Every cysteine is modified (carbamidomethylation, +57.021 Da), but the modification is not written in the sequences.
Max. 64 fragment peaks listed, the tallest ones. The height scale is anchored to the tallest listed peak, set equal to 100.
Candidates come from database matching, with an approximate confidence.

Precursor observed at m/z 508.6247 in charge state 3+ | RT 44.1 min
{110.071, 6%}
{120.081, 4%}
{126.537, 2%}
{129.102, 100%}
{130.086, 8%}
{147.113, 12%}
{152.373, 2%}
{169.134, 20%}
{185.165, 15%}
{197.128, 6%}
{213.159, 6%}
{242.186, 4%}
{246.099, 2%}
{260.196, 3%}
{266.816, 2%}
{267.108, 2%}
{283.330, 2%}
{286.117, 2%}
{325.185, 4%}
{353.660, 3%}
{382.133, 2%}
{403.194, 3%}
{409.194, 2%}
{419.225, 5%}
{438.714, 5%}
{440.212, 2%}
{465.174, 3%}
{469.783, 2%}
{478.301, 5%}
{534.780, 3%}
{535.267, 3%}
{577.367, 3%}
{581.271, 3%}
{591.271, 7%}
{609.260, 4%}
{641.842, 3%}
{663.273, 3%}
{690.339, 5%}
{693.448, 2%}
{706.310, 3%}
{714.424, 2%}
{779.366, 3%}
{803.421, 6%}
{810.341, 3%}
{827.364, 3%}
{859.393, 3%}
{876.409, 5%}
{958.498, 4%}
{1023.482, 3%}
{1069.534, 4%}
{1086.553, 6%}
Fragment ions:
147.113 y1
260.196 y2
478.301 y4
577.367 y5
714.424 y6
958.498 y8
1086.553 y9
641.842 y11++
242.186 b2
129.102 y1-H2O
130.086 y1-NH3
1069.534 y9-NH3
534.780 y9-H2O++
535.267 y9-NH3++
325.185 PVQ internal
382.133 DEH internal
440.212 PVQD internal
706.310 PVQDEH internal
110.071 imm. H
120.081 imm. F
Best match: LKPVQDEHVAFIK
Estimated confidence: 0.99
Not ruled out: none close
Mods: none
Theoretical neutral mass: 1522.8508 Da
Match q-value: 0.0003
From protein: Carboxypeptidase B (CPB1, A0A671XNG6)
Residues: 29-41
Order taken from the database: L1-K2, P3-V4, D6-E7, A10-F11

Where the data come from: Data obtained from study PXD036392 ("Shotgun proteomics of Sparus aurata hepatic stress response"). organism=Sparus aurata. Sample conditions: material: liver; trial: hypoxia; time: 48 h. Digestion protease: trypsin. The peptides were measured on Q Exactive.